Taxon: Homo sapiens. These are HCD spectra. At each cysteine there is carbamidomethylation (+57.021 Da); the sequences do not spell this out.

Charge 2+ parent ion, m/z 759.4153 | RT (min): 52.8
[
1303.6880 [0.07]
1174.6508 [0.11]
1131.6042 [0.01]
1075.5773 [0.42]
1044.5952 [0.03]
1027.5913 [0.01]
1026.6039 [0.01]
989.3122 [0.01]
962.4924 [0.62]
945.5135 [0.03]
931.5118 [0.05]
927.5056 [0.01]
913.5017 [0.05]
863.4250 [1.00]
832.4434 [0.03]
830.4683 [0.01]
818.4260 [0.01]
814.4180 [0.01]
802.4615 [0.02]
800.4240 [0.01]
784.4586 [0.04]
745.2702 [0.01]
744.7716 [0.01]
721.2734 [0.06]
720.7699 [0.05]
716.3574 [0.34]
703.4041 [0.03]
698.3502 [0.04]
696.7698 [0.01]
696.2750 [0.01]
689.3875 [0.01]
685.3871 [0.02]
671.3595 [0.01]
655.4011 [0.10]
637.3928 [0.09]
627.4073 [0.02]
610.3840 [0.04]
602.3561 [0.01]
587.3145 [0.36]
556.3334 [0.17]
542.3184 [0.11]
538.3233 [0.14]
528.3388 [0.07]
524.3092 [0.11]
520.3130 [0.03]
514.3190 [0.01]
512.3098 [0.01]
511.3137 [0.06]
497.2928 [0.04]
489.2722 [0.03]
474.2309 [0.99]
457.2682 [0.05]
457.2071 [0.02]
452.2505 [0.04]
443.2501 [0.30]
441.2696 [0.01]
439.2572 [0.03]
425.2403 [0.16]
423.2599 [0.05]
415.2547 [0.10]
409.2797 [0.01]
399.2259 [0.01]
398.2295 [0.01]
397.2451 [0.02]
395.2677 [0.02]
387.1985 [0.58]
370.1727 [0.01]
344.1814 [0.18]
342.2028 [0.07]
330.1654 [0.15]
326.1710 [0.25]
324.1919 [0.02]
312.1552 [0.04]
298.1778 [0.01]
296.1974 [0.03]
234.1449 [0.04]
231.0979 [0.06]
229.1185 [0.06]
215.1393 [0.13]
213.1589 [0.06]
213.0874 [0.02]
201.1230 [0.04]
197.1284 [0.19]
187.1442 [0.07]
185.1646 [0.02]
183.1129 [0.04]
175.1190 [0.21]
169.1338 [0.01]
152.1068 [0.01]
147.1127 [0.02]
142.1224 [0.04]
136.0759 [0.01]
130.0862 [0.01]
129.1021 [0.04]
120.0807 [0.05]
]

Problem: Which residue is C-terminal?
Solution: R, arginine.

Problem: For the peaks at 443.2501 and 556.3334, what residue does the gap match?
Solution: The peaks are 113.0833 apart, matching leucine or isoleucine (L/I) with residue mass 113.0841.

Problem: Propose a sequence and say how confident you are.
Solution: LTEVLVFELSPDR
Match confidence: 99%

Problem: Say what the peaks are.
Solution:
ion	m/z
immonium F	120.0807
y1	175.1190
LS-H2O internal	183.1129
VL-CO internal	185.1646
a2	187.1442
b2-H2O	197.1284
LS internal	201.1230
PD internal	213.0874
VL internal	213.1589
b2	215.1393
EV internal	229.1185
TE internal	231.0979
LSP internal	298.1778
TEV-H2O internal	312.1552
EVL-H2O internal	324.1919
b3-H2O	326.1710
TEV internal	330.1654
EVL internal	342.2028
b3	344.1814
y3-NH3	370.1727
y3	387.1985
a4	415.2547
b4-H2O	425.2403
EVLV internal	441.2696
b4	443.2501
y4-NH3	457.2071
y4	474.2309
LVFE internal	489.2722
a5	528.3388
b5-H2O	538.3233
b5	556.3334
y5	587.3145
a6	627.4073
b6-H2O	637.3928
b6	655.4011
y6-H2O	698.3502
y6	716.3574
b7-H2O	784.4586
y7	863.4250
b8-H2O	913.5017
b8	931.5118
y8	962.4924
b9	1044.5952
y9	1075.5773
y10	1174.6508
y11	1303.6880